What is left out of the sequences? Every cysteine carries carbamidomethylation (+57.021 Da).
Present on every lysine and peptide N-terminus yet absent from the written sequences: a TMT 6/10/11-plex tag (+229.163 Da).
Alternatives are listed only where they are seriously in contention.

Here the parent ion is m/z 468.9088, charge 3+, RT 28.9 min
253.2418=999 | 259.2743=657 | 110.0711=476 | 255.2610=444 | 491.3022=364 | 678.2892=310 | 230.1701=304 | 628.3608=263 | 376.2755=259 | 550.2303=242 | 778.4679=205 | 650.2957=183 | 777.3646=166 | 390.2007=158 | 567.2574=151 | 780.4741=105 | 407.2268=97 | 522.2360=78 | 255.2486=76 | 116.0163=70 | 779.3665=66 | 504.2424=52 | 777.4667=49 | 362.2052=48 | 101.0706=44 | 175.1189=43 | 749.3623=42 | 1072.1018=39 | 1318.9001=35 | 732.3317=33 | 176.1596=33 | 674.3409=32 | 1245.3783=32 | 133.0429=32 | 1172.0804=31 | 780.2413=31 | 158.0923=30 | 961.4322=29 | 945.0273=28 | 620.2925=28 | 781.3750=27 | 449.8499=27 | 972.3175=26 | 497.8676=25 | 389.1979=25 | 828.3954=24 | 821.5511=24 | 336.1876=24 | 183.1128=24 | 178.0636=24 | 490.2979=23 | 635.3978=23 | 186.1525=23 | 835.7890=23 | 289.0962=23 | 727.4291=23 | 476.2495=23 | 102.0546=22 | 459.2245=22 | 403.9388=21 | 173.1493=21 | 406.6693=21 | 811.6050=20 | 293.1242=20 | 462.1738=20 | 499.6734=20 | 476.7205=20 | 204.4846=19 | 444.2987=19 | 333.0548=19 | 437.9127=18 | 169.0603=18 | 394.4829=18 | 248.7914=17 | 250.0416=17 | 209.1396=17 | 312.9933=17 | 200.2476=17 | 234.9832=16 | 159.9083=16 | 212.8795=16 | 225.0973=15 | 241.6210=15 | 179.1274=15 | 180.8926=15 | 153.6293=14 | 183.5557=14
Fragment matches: 101.0706 -> immonium Q | 110.0711 -> immonium H | 133.0429 -> immonium C(cam) | 230.1701 -> cleaved tag | 362.2052 -> a1 | 376.2755 -> y1 | 390.2007 -> b1 | 491.3022 -> y2 | 522.2360 -> a2 | 550.2303 -> b2 | 628.3608 -> y3 | 650.2957 -> a3 | 678.2892 -> b3 | 727.4291 -> y4 | 749.3623 -> a4 | 777.3646 -> b4
Interpretation: CCQVHDK (almost certain)
Molecular formula: C52[13C]8H99N15[15N]2O17S2
Monoisotopic mass: 1403.7055 Da
Intensity explained: 41%
From protein: phospholipase A2 (AM593_00911, A0A3L5TSU9)
Measured neutral mass: 1403.705 Da
Stretches of unproven order: none

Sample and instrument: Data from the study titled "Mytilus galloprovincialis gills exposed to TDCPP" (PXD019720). Sample species: Mytilus galloprovincialis. Recorded for this sample: run type: fraction series; material: gills; mixed conditions: control, solvent control (acetone) and TDCPP 10 µg/L at 7 and 28 days; extract: high pH reversed-phase peptide fraction; fraction: fraction 4. Protease: trypsin. Instrument used: LTQ Orbitrap Elite.